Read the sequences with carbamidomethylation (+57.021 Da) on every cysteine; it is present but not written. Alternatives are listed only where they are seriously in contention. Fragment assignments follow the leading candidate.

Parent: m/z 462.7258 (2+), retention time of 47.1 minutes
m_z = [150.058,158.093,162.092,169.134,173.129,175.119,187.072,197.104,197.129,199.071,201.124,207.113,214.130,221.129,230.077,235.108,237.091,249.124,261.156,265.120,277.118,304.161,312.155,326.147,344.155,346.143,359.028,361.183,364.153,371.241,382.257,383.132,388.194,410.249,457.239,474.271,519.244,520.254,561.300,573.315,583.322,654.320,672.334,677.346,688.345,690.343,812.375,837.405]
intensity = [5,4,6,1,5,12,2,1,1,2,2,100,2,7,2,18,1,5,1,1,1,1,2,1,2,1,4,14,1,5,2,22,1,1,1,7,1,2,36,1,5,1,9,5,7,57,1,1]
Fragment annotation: 158.093 (y1-NH3), 173.129 (internal SL-CO), 175.119 (y1), 187.072 (internal GE), 201.124 (internal SL), 207.113 (a2), 235.108 (b2), 249.124 (internal FE-CO), 277.118 (internal FE), 304.161 (y2), 344.155 (y3-NH3), 346.143 (b3-H2O), 361.183 (y3), 364.153 (b3), 457.239 (y4-NH3), 474.271 (y4), 561.300 (y5), 672.334 (y6-H2O), 690.343 (y6), 837.405 (y7)
Possible identities:
  SFESLGER - 0.99
Calculated monoisotopic mass: 923.4349 Da
Matched intensity: 75%
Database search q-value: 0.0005
Protein match: Uncharacterized protein (THAPSDRAFT_33578, B8C184)
Observed mass: 923.437 Da

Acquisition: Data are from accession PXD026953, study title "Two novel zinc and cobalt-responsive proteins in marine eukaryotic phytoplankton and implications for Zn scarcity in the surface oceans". Proteolysis was carried out with trypsin. Which instrument? Q Exactive.